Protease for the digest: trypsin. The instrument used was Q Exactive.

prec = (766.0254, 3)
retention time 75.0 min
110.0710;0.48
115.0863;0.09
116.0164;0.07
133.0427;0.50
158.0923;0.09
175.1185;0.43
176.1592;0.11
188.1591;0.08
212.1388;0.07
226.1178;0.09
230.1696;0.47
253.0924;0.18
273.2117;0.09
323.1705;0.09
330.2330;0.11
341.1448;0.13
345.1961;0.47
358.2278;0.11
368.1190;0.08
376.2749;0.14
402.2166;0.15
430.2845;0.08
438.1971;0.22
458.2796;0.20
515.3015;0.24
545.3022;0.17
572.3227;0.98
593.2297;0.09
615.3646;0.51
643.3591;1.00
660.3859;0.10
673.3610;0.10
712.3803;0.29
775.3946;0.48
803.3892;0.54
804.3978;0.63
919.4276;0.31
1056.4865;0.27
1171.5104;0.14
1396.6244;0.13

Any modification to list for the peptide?
Yes; a TMT 6/10/11-plex tag on the N-terminus and carbamidomethylation on C6.

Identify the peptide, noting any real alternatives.
[+229.1629]-DLGGAC[+57.0215]PPQDHDMQGLAER
Assignment confidence: very high, 99%

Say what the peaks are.
110.07 (H immonium) | 133.04 (C(cam) immonium) | 158.09 (y1-NH3) | 175.12 (y1) | 226.12 (int PQ) | 230.17 (whole tag) | 253.09 (int DH) | 323.17 (int PPQ) | 341.14 (int PQD) | 345.20 (b1) | 368.12 (int DHD) | 430.28 (a2) | 438.20 (int PPQD) | 458.28 (b2) | 515.30 (b3) | 545.30 (y5) | 572.32 (b4) | 593.23 (int PQDHD) | 615.36 (a5) | 643.36 (b5) | 673.36 (y6) | 775.39 (a6) | 803.39 (b6) | 804.40 (y7) | 919.43 (y8) | 1056.49 (y9) | 1171.51 (y10) | 1396.62 (y12)

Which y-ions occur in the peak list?
y1, y5, y6, y7, y8, y9, y10 and y12.

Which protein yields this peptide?
Serine/threonine-protein kinase D2 (PRKD2, Q9BZL6), residues 856 to 874.

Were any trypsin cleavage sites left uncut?
Zero missed sites.